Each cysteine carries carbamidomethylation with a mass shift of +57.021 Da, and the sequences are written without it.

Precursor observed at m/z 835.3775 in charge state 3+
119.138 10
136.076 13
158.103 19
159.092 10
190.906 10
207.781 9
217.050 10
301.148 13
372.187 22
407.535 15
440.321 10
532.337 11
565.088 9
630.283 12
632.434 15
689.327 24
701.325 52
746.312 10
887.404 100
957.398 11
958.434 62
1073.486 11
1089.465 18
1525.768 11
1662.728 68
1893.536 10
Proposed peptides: {"AASAAPQASSPPDYTMAWAEYYR": "very likely, 90%"}
Elemental formula: C112H158N28O36S
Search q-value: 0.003
Cleavage: one end was not made by the enzyme
Peak annotations: {"136.076": "imm(Y)", "159.092": "imm(W)", "301.148": "b4", "372.187": "b5", "630.283": "y4", "701.325": "y5", "887.404": "y6", "958.434": "y7", "1089.465": "y8", "1662.728": "y13"}

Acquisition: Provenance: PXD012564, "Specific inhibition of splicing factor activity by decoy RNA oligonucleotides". Sample species: Homo sapiens. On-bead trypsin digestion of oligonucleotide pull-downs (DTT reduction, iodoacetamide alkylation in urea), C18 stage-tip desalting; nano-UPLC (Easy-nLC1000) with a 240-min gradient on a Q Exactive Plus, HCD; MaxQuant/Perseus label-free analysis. The proteins were cleaved with trypsin. Multiply charged fragments may be listed at their singly charged m/z, since the data were charge-deconvoluted.